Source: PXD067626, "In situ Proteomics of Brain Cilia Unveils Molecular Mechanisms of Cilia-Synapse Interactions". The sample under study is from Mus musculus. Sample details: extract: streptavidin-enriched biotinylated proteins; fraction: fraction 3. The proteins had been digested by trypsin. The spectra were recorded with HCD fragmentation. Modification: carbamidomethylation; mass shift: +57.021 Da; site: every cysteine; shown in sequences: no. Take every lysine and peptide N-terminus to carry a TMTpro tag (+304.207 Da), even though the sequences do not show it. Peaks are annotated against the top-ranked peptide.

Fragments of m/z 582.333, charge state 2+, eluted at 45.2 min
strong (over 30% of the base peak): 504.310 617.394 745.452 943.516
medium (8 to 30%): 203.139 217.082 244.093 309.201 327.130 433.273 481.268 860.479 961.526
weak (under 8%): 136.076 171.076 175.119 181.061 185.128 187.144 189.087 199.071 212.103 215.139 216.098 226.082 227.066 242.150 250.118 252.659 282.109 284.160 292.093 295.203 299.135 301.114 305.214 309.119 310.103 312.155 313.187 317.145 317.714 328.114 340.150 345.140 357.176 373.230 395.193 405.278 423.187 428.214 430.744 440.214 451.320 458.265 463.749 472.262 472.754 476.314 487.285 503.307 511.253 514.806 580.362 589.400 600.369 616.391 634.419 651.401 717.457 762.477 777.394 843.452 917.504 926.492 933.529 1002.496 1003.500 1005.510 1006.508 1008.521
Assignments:
* 203.139 = y2 +LA
* 433.273 = b1 +Q
* 504.310 = b2 +A
* 617.394 = b3 +L
* 745.452 = b4 +Q
* 860.479 = b5 +D
* 961.526 = b6 +T
* 185.128 = y2-H2O
* 487.285 = b2-NH3
* 600.369 = b3-NH3
* 843.452 = b5-NH3
* 943.516 = b6-H2O
* 405.278 = a1
* 476.314 = a2
* 589.400 = a3
* 717.457 = a4
* 933.529 = a6
* 187.144 = internal TL-CO
* 189.087 = internal DT-CO
* 199.071 = internal DT-H2O
* 215.139 = internal TL
* 216.098 = internal QD-CO
* 217.082 = internal DT
* 242.150 = internal LQ
* 244.093 = internal QD
* 313.187 = internal ALQ
* 327.130 = internal QDT-H2O
* 345.140 = internal QDT
* 357.176 = internal LQD
* 428.214 = internal ALQD
* 305.214 = intact tag
Call: QALQDTLA
P(correct): 99%
PTMs: only the fixed ones | Explained intensity: 74% | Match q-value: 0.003 | Source protein: Spectrin beta chain, non-erythrocytic 1 (Sptbn1, Q62261) | Organism: Mus musculus | Peptide ends: one end was not made by the enzyme | Order not fixed by the main ion series: L7-A8